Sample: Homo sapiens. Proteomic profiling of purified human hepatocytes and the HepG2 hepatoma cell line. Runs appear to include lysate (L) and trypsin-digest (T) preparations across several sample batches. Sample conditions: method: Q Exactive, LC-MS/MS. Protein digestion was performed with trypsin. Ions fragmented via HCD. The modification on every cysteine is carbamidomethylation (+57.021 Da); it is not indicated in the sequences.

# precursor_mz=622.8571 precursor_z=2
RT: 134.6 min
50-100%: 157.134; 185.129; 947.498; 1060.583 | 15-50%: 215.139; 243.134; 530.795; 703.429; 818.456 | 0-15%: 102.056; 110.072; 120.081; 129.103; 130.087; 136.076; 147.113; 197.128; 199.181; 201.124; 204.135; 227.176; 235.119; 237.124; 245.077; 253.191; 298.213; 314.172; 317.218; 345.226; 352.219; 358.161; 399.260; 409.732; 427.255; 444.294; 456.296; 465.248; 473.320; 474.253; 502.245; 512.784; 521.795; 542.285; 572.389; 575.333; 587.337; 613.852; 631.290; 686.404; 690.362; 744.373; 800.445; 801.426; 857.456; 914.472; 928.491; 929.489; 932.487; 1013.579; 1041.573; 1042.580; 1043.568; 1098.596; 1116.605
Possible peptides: {"AILEDMVRLGK": "secure"}
Mods: none
Chemical formula: C54H97N15O16S
Calculated mass: 1243.6958 Da
Mass error: +3.1 ppm
Observed mass: 1243.700 Da
Residues whose order the peaks leave open: none
Identified fragments:
102.056 → E immonium
129.103 → y1-H2O
130.087 → y1-NH3
147.113 → y1
157.134 → a2
185.129 → b2
199.181 → int. IL-CO
204.135 → y2
215.139 → int. LE-CO
227.176 → int. IL
243.134 → int. LE
245.077 → int. ED
298.213 → b3
317.218 → y3
352.219 → y6++
358.161 → int. LED
399.260 → a4
409.732 → y7++
427.255 → b4
456.296 → y4-NH3
465.248 → y8-H2O++
473.320 → y4
474.253 → y8++
502.245 → int. DMVR
521.795 → y9-H2O++
530.795 → y9++
542.285 → b5
572.389 → y5
587.337 → y10++
613.852 → parent-H2O++
686.404 → y6-NH3
703.429 → y6
800.445 → y7-H2O
801.426 → y7-NH3
818.456 → y7
928.491 → b8
929.489 → y8-H2O
947.498 → y8
1013.579 → a9
1041.573 → b9
1042.580 → y9-H2O
1060.583 → y9
1098.596 → b10